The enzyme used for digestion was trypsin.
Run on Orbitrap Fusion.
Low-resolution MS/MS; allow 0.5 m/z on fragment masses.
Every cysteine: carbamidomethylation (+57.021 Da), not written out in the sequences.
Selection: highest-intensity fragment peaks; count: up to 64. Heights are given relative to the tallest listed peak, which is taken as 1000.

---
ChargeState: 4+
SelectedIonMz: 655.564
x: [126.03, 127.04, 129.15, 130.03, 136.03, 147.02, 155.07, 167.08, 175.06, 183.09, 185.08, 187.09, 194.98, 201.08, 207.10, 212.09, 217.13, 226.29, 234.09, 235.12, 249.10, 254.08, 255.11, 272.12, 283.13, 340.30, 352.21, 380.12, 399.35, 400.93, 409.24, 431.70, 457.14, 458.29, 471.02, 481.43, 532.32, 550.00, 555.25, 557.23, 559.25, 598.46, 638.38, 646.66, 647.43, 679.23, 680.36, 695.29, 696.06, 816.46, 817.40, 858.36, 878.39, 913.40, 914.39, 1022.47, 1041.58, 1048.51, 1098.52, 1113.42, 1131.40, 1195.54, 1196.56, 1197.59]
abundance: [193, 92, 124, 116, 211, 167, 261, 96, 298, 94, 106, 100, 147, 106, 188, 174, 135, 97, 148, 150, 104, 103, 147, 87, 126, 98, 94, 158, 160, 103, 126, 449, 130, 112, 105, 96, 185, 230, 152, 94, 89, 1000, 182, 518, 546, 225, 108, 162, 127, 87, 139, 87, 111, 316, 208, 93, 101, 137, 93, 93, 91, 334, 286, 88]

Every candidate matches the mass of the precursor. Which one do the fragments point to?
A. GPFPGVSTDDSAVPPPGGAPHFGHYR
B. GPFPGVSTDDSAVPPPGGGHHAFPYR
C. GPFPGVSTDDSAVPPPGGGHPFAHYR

The answer is GPFPGVSTDDSAVPPPGGAPHFGHYR, option A. A count of matched b and y ions gives 20 for A, 15 for B and 15 for C.

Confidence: secure
Peak annotations:
y11++: 598.46
y12++: 646.66
y11: 1195.54
y7: 913.40
y1: 175.06
y11 M+1: 1196.56
b2: 155.07
y5: 679.23
imm. Y: 136.03
y7 M+1: 914.39
y4: 532.32
y13++: 695.29
b6: 555.25
y7++ or y3-H2O: 457.14
y5 M+1: 680.36
y9: 1041.58
y5++: 340.30
b12-H2O: 1113.42
y10: 1098.52
b12: 1131.40
b9: 858.36